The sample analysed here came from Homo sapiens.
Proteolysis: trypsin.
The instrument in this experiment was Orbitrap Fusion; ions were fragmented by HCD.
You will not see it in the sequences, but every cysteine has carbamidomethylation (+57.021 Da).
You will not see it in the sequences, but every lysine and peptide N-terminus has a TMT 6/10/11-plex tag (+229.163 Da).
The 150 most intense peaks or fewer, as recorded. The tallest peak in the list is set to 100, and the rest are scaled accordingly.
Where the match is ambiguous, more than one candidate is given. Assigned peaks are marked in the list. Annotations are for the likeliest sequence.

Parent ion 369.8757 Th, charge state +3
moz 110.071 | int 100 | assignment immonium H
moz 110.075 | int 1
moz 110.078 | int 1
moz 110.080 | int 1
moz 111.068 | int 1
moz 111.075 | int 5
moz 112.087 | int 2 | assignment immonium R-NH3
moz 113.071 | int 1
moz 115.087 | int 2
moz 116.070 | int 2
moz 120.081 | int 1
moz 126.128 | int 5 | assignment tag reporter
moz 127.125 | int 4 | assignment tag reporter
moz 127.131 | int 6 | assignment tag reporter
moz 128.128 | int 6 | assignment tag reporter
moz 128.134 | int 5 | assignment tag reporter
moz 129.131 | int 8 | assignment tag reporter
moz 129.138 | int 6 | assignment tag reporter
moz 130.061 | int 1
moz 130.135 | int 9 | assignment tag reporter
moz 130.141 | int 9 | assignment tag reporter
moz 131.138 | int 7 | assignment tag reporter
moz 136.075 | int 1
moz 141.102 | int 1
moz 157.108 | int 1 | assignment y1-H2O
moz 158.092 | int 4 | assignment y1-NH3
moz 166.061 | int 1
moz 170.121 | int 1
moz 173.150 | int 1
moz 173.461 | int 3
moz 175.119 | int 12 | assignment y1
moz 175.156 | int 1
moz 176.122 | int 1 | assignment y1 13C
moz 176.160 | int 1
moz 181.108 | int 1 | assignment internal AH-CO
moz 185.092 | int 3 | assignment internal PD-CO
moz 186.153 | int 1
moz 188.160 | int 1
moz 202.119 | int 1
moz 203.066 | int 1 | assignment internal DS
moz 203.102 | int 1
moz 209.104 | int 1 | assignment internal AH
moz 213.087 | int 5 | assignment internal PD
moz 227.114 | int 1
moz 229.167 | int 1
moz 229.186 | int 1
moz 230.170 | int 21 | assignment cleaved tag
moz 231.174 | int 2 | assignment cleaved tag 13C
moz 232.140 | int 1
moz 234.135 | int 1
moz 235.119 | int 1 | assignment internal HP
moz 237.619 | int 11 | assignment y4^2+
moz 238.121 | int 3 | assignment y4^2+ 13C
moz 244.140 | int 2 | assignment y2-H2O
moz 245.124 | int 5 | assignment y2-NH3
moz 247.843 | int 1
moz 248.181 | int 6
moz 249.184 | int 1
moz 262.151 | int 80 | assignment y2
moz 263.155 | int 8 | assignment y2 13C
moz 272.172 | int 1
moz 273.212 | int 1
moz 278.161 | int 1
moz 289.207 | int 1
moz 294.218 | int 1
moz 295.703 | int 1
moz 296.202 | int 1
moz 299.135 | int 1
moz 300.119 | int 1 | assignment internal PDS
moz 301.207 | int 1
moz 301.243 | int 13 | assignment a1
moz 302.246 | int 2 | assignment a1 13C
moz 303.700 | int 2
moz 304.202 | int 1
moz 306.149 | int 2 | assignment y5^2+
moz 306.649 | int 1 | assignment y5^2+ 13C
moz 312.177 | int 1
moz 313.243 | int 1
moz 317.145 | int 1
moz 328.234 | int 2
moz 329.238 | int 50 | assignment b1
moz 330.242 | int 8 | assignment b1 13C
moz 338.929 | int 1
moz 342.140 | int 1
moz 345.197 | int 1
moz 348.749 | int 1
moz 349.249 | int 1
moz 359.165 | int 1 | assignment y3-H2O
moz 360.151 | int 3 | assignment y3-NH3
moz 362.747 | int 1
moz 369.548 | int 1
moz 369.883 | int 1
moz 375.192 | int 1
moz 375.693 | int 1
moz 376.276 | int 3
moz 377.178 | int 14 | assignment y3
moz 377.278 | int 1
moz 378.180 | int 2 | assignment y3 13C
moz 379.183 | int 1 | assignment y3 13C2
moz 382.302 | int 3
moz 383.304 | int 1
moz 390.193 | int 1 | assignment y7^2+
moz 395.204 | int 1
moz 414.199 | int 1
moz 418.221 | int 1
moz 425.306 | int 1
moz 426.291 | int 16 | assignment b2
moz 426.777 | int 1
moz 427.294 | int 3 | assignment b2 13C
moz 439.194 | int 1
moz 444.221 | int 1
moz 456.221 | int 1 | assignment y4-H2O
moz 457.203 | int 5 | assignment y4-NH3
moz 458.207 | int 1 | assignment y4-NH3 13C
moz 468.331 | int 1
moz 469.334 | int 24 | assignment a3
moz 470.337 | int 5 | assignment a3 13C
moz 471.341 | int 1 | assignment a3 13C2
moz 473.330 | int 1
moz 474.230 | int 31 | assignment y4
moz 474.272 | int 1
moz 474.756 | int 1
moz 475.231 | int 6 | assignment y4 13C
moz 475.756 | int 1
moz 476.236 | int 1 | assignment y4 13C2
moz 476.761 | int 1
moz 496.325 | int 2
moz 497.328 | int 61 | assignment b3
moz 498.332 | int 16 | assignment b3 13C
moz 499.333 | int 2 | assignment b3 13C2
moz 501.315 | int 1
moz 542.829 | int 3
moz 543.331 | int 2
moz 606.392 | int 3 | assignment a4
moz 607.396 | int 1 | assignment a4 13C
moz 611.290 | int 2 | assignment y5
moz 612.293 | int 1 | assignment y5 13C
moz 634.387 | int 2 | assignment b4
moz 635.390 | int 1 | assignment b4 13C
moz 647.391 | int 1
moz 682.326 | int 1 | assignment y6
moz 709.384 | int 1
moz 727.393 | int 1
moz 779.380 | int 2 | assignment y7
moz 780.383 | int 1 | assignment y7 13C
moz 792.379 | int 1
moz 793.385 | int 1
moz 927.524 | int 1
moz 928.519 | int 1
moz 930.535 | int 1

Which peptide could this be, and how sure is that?
VPAHPDSR (prob. 99%)

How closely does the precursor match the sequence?
Expected m/z 369.8751; deviation +1.6 ppm.

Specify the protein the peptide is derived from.
Probable cytosolic iron-sulfur protein assembly protein CIAO1 (CIAO1, O76071), residues 11 to 18.

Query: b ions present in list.
b1, b2, b3 and b4.